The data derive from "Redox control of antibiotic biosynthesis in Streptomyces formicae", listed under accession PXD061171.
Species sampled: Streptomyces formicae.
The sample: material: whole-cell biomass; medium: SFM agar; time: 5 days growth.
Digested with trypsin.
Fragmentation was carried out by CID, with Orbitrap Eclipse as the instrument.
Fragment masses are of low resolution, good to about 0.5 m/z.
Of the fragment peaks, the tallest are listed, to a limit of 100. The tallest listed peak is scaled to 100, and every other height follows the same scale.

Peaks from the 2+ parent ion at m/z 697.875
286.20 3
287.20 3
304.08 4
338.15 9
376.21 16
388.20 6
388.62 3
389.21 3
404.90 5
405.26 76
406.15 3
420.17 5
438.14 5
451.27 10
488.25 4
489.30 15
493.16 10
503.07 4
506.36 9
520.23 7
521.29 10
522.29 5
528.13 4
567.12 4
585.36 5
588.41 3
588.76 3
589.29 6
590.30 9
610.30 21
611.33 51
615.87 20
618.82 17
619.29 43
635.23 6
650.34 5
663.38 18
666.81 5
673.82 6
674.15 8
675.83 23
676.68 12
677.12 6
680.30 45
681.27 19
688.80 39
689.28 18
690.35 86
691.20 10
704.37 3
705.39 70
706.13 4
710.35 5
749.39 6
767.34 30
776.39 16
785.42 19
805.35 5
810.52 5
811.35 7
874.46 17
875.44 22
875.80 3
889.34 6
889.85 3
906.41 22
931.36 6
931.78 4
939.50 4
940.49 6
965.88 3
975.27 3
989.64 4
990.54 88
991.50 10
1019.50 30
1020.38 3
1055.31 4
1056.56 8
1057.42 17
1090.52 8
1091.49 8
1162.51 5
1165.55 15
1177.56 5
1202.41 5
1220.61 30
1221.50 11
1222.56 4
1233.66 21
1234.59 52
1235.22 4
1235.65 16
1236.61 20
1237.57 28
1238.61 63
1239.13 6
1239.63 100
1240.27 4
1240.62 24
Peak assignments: {"y(2) +ER": 304.08, "y(3) +T": 405.26, "y(4) +D": 520.23, "y(5) +V": 619.29, "y(6) +A": 690.35, "y(7) +D": 805.35, "y(8) +T": 906.41, "y(9) +I": 1019.50, "b(1) +(+304.21)-A": 376.21, "b(2) +I": 489.30, "b(3) +T": 590.30, "b(4) +D": 705.39, "b(5) +A": 776.39, "b(6) +V": 875.44, "b(7) +D": 990.54, "b(9) +TE": 1220.61, "y(2)-H2O": 286.20, "y(2)-NH3": 287.20, "y(3)-NH3": 388.20, "y(8)-NH3": 889.34, "p-H2O^2": 688.80, "y(3) iso1": 406.15, "y(6) iso1": 691.20, "b(7) iso1": 991.50, "y(9) iso1": 1020.38, "b(9) iso1": 1221.50}
ID: (+304.21)-AITDAVDTER
Match probability: 0.99
Other possibilities: none
Explained intensity: 40%; Backbone bonds with an ion: 9 of 9; Protein match: Alpha-N-acetylglucosaminidase (KY5_6565c, A0A291QJF1); Protein positions: 358-367; Species: Streptomyces formicae; Order not shown by the fragments: none